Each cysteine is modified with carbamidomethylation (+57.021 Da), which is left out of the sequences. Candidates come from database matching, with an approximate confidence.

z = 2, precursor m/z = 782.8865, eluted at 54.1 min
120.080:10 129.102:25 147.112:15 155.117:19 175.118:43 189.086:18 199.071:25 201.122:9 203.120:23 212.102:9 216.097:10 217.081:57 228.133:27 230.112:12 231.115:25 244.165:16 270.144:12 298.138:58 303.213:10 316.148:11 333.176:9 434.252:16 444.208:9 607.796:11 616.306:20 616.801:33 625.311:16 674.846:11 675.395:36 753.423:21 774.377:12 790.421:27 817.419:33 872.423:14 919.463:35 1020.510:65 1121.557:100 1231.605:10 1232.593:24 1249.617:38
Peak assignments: 175.12 (y1); 189.09 (a2); 199.07 (b2-18); 201.12 (TV internal); 212.10 (QT-18 internal); 217.08 (b2); 228.13 (VQ internal); 230.11 (QT internal); 298.14 (b3-18); 303.21 (y2); 316.15 (b3); 434.25 (y3); 444.21 (b4); 616.31 (y10-18^2+); 616.80 (y10-17^2+); 625.31 (y10^2+); 674.85 (y11^2+); 675.40 (y5); 774.38 (precursor-17^2+); 790.42 (y6); 919.46 (y7); 1020.51 (y8); 1121.56 (y9); 1231.61 (y10-18); 1232.59 (y10-17); 1249.62 (y10)
Rank 1: DTVQTTEDQIMKR
Estimated confidence: very high, 99%
Modified residues: none
Formula: C63H109N19O25S
Calculated monoisotopic mass: 1563.7563 Da
Explained intensity: 75%
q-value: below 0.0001
Protein: Vinculin (VCL, A0A671YIS2)
Location: 60-72
Species: Sparus aurata
Precursor neutral mass: 1563.758 Da

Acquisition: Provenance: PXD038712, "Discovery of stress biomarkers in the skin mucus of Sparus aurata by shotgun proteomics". Sample origin: Sparus aurata. Conditions of this sample: material: skin mucus; treatment: hypoxia. The peptides come from proteins digested with trypsin. Instrument used: Q Exactive.